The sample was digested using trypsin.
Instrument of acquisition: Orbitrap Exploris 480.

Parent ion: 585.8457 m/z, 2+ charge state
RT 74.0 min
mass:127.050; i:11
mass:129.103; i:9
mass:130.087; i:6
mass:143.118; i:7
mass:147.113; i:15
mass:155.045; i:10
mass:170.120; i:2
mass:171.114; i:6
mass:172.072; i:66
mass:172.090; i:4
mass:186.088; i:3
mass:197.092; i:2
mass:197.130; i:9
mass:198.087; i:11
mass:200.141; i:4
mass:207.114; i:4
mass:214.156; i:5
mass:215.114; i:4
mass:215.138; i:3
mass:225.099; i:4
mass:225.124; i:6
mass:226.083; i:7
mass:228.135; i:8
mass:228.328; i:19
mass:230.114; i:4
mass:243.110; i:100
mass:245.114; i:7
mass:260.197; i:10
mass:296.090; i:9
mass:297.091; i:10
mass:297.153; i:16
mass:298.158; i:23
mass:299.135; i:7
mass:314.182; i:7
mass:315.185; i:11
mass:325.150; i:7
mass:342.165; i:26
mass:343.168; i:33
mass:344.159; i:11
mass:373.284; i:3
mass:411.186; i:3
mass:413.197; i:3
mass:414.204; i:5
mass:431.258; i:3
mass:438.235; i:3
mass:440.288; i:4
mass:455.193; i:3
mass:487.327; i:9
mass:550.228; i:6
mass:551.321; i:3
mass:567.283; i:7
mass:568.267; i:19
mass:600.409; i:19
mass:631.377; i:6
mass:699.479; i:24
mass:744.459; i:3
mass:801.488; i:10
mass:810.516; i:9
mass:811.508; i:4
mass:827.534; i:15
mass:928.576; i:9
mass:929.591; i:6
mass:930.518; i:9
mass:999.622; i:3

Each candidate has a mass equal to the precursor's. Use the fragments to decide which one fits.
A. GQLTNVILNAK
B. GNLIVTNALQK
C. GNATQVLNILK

Answer: C
The b and y ion matches total 2 for A, 3 for B and 12 for C.

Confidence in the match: almost certain
Explained peaks: y1 = 147.113; y2 = 260.197; y3 = 373.284; y4 = 487.327; y5 = 600.409; y6 = 699.479; y7 = 827.534; y8 = 928.576; y9 = 999.622; b2 = 172.072; b3 = 243.110; b4 = 344.159; y1-H2O = 129.103; y1-NH3 = 130.087; y7-NH3 = 810.516; b2-NH3 = 155.045; b3-H2O = 225.099; b3-NH3 = 226.083; b5-NH3 = 455.193; a3 = 215.114; internal NA = 186.088; internal QV-CO = 200.141; internal QV = 228.135; internal TQ = 230.114; internal VLNI = 440.288